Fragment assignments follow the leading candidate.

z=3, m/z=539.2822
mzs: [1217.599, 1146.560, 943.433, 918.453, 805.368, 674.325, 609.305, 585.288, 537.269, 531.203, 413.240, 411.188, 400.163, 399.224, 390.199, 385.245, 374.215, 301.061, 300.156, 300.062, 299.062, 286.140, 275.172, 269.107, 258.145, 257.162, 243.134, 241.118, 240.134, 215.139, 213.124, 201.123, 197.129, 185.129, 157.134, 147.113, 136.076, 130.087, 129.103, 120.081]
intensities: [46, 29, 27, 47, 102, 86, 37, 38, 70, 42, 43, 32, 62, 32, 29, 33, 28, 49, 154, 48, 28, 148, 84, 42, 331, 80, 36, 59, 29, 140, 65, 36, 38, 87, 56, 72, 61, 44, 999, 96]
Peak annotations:
- 147.11: y1 +K
- 275.17: y2 +Q
- 390.20: y3 +D
- 537.27: y4 +F
- 674.33: y5 +H
- 805.37: y6 +M
- 918.45: y7 +I
- 1146.56: y9 +DL
- 1217.60: y10 +A
- 609.31: y10^2
- 286.14: b2 +[Carbamidomethyl]-VE
- 399.22: b3 +I
- 585.29: b5 +AD
- 130.09: y1-17
- 257.16: y2-18
- 129.10: a1
- 258.15: a2
- 157.13: internal IA-28
- 185.13: internal IA
- 215.14: internal EI-28
- 243.13: internal EI
- 269.11: internal MH
- 300.16: internal IAD
- 400.16: internal HFD
- 413.24: internal IADL
- 531.20: internal MHFD
- 120.08: Imm-F
Putative peptide: [Carbamidomethyl]-VEIADLIMHFDQK
ID confidence: 70%

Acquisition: Recorded for this sample: material: dried whole insect powder. Protein cleavage by trypsin. Acquisition instrument: Q Exactive HF.